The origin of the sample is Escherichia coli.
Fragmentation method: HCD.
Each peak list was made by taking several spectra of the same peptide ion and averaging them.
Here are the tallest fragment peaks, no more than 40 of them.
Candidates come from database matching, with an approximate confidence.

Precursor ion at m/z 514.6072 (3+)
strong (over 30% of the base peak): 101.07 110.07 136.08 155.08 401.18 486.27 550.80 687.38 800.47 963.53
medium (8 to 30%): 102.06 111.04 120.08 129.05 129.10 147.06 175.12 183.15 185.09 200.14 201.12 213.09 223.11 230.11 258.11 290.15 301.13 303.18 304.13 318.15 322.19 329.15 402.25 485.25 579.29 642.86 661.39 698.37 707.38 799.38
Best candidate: (cam)-AEAIHYIGDLVQR
Est. probability: 95%
Monoisotopic mass: 1540.7998 Da
Bonds covered: 9 of 12
Source protein: DNA-directed RNA polymerase subunit alpha (rpoA, P0A7Z4)
Residues: 272-284
Peak assignments: y1 = 175.12 | y2 = 303.18 | y3 = 402.25 | y6 = 687.38 | y8 = 963.53 | y9++ = 550.80 | y11++ = 642.86 | y12++ = 707.38 | b2 = 258.11 | b3 = 329.15 | b5 = 579.29 | b5++ = 290.15 | y12-H2O++ = 698.37 | a1 = 101.07 | a2 = 230.11 | HY internal = 301.13 | AIH internal = 322.19 | AIHY internal = 485.25 | imm(E) = 102.06 | imm(H) = 110.07 | imm(Y) = 136.08